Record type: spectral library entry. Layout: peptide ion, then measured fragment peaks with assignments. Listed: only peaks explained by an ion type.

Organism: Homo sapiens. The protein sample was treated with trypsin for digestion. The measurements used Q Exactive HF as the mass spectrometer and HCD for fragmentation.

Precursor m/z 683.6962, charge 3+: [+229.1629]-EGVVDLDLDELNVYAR
(136.076 18) (imm. Y)
(158.092 15) (y1-NH3)
(175.119 45) (y1)
(186.124 7) (internal-NV-CO)
(201.123 42) (internal-DL-CO)
(214.119 6) (internal-NV)
(215.102 7) (internal-VD)
(217.082 6) (internal-DE-CO)
(228.134 9) (internal-LN)
(229.118 28) (internal-DL)
(229.129 9) (y2-NH3)
(230.170 23) (intact tag)
(245.077 19) (internal-DE)
(246.156 10) (y2)
(340.150 6) (internal-LDE-H2O)
(344.145 11) (internal-DLD)
(358.161 7) (internal-LDE)
(359.212 13) (b1)
(392.193 9) (y3-NH3)
(409.219 19) (y3)
(416.234 24) (b2)
(487.308 27) (a3)
(508.288 10) (y4)
(515.303 63) (b3)
(614.371 31) (b4)
(622.331 28) (y5)
(729.398 100) (b5)
(735.414 25) (y6)
(842.479 9) (b6)
(846.448 6) (y7-H2O)
(864.457 19) (y7)
(957.509 59) (b7)
(979.484 24) (y8)
(1092.567 6) (y9)
(1185.623 6) (b9)
Chance of being right: 0.99

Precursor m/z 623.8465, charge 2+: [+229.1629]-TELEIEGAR
(112.087 14) (imm. R-NH3)
(158.092 36) (y1-NH3)
(175.119 69) (y1)
(230.170 100) (intact tag)
(286.150 12) (y3-NH3)
(300.155 10) (internal-IEG)
(303.177 43) (y3)
(303.222 8) (a1)
(331.218 12) (b1)
(460.260 29) (b2)
(545.304 20) (y5)
(573.345 27) (b3)
(674.392 16) (a4)
(702.387 82) (b4)
(787.431 18) (y7)
(815.471 17) (b5)
(944.514 13) (b6)
Chance of being right: 0.99

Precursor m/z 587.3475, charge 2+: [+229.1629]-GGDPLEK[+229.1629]
(230.170 76) (intact tag)
(259.197 3) (a1)
(287.191 5) (b1)
(316.218 3) (a2)
(344.213 6) (b2)
(376.275 36) (y1)
(459.240 100) (b3)
(487.307 5) (y2-H2O)
(505.318 13) (y2)
(556.293 3) (b4)
(618.402 5) (y3)
(641.382 7) (a5)
(669.377 5) (b5)
(715.455 60) (y4)
(770.423 3) (a6)
(798.419 6) (b6)
Chance of being right: 0.99